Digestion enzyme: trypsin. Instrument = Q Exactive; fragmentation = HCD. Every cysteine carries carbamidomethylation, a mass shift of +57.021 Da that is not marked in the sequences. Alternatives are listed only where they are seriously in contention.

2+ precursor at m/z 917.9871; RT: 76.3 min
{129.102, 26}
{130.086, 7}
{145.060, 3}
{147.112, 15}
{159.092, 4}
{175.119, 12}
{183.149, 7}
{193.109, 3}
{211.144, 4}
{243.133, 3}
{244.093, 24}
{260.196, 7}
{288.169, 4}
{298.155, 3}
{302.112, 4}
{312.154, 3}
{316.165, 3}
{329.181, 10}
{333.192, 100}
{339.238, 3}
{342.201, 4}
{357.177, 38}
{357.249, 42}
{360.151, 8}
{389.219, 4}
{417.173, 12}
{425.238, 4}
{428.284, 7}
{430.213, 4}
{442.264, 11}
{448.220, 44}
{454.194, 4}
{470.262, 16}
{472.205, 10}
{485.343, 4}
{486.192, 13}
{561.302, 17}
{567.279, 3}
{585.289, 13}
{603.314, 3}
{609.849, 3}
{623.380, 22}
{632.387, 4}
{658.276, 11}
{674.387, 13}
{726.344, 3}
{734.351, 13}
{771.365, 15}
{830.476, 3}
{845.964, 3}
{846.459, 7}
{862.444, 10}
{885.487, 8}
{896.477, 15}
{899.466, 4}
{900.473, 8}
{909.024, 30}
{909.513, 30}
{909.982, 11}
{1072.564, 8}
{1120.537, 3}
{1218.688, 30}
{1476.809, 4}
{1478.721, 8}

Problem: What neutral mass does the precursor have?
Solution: The value is 1833.960 Da, the product of (m/z − 1.00728) and 2.

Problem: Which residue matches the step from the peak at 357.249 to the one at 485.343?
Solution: The peaks are 128.094 apart, matching lysine (K) with residue mass 128.095.

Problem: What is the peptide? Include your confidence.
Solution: (+43.01)-TSQGSLPYKDVMKPLK [probable]

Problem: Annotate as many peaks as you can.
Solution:
* 147.112 = y1 +K
* 260.196 = y2 +L
* 357.249 = y3 +P
* 485.343 = y4 +K
* 830.476 = y7 +DVM
* 1218.688 = y10 +PYK
* 609.849 = y10^2
* 845.964 = y15^2
* 145.060 = b1 +(+43.01)-T
* 360.151 = b3 +SQ
* 417.173 = b4 +G
* 1120.537 = b10
* 1478.721 = b13 +VMK
* 129.102 = y1-H2O
* 130.086 = y1-NH3
* 339.238 = y3-H2O
* 486.192 = b5-H2O
* 389.219 = internal PYK
* 603.314 = internal PYKDV
* 734.351 = internal PYKDVM
* 846.459 = y15^2 M+1